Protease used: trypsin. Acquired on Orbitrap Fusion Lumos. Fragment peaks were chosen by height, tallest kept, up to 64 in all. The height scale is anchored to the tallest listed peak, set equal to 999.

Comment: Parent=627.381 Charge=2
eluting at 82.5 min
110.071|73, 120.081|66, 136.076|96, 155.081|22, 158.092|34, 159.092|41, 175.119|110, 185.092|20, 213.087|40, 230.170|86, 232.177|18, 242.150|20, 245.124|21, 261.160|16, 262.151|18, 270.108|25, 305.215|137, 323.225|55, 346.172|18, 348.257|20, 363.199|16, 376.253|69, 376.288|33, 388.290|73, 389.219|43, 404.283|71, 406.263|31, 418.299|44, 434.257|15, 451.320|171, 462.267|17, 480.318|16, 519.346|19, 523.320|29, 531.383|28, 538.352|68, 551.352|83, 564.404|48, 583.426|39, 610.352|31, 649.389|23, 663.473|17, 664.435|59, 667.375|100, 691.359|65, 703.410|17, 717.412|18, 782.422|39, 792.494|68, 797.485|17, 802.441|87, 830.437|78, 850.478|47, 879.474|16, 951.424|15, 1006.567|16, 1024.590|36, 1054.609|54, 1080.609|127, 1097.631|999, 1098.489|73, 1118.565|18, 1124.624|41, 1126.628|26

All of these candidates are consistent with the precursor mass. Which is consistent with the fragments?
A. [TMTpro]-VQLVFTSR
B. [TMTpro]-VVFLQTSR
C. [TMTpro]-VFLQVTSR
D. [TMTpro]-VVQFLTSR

Option: C; peptide: [TMTpro]-VFLQVTSR. Totals of matched b and y ions: 5 for A, 5 for B, 10 for C and 5 for D.

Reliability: very strong
Marked peaks: 175.119 = y1 | 262.151 = y2 | 363.199 = y3 | 462.267 = y4 | 703.410 = y6 | 850.478 = y7 | 404.283 = b1 | 551.352 = b2 | 664.435 = b3 | 792.494 = b4 | 158.092 = y1-NH3 | 245.124 = y2-NH3 | 346.172 = y3-NH3 | 376.288 = a1 | 120.081 = imm(F) | 305.215 = intact tag